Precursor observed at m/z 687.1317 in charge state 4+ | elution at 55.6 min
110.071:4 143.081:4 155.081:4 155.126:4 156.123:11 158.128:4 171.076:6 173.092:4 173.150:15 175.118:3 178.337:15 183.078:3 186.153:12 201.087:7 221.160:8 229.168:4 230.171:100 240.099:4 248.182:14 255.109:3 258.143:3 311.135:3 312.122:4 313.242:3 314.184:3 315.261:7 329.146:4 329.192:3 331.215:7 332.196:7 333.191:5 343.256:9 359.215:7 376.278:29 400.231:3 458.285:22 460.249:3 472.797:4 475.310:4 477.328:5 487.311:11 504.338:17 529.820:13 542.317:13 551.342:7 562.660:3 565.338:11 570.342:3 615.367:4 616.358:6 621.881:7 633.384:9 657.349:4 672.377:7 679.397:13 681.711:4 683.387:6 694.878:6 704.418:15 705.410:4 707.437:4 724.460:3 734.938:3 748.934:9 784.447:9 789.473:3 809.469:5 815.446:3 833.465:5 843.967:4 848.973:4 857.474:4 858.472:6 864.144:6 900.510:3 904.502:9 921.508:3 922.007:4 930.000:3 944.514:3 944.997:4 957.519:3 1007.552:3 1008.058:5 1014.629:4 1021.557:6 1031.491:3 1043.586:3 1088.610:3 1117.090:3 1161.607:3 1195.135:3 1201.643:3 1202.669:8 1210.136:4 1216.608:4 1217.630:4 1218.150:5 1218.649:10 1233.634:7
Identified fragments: 376.278 (y1 +K[TMT6plex]); 504.338 (y2 +Q); 633.384 (y3 +E); 704.418 (y4 +A); 833.465 (y5 +E); 904.502 (y6 +A); 1161.607 (y8 +EQ); 694.878 (y10(2+) +RA); 343.256 (b1 +[TMT6plex]-L); 458.285 (b2 +D); 472.797 (b4(2+) +K[TMT6plex]E); 529.820 (b5(2+) +N); 565.338 (b6(2+) +A); 621.881 (b7(2+) +L); 679.397 (b8(2+) +D); 921.508 (b12(2+)); 1021.557 (b14(2+) +AE); 487.311 (y2-NH3); 615.367 (y3-H2O); 616.358 (y3-NH3); 815.446 (y5-H2O); 748.934 (b9-NH3(2+)); 784.447 (b10-NH3(2+)); 848.973 (b11-NH3(2+)); 315.261 (a1); 311.135 (internal AEQ-H2O); 329.146 (internal AEQ); 230.171 (cleaved tag); 922.007 (b12(2+) isotope)
Rank 1: [TMT6plex]-LDK[TMT6plex]ENALDRAEQAEAEQK[TMT6plex] (confidence 0.99)
Modifications: a TMT 6/10/11-plex tag on the N-terminus, a TMT 6/10/11-plex tag on K3 and a TMT 6/10/11-plex tag on K18
Calculated mass: 2744.4913 Da
Precursor mass error: +2.3 ppm
Cleavages seen: 14 of 17
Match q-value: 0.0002
Order taken from the database: K3-E4, R9-A10, E11-Q12

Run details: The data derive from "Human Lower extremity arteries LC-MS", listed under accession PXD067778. Sampled organism(s): Homo sapiens. Sample conditions: material: lower extremity artery. Cleavage enzyme: trypsin. Instrument: TripleTOF 5600 (fragmentation by HCD).